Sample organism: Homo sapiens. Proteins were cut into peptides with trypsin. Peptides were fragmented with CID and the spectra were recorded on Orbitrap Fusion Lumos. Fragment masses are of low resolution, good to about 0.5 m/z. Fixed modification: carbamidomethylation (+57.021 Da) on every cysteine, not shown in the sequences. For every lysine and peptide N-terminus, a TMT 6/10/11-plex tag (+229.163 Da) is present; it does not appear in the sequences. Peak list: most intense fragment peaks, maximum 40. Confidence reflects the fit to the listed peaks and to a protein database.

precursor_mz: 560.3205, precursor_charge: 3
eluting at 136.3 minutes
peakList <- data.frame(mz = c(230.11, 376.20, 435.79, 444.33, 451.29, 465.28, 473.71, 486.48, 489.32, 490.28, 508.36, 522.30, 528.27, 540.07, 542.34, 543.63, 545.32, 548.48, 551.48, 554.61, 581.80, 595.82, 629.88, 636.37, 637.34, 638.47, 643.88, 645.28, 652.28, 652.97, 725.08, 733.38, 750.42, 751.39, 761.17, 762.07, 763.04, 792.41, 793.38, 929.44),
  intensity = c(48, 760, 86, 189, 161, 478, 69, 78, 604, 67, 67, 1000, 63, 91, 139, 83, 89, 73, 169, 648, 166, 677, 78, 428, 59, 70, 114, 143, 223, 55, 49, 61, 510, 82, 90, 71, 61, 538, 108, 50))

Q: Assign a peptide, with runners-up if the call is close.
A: WSAAFHNFIK
Reliability: 99%
Runners-up: none close

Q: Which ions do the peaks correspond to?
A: 376.20 is y1 | 444.33 is y5++ | 465.28 is b6++ | 489.32 is y2 | 490.28 is y2 13C | 522.30 is b7++ | 554.61 is precursor-H2O+++ | 595.82 is b8++ | 636.37 is y3 | 637.34 is y3 13C | 645.28 is b4 | 652.28 is b9++ | 733.38 is y4-NH3 | 750.42 is y4 | 751.39 is y4 13C | 792.41 is b5 | 793.38 is b5 13C | 929.44 is b6

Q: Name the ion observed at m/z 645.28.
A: Peak at m/z 645.28, assigned b4: the first 4 residues (WSAA), charge 1+.

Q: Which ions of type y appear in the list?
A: y1, y2, y3, y4 and y5.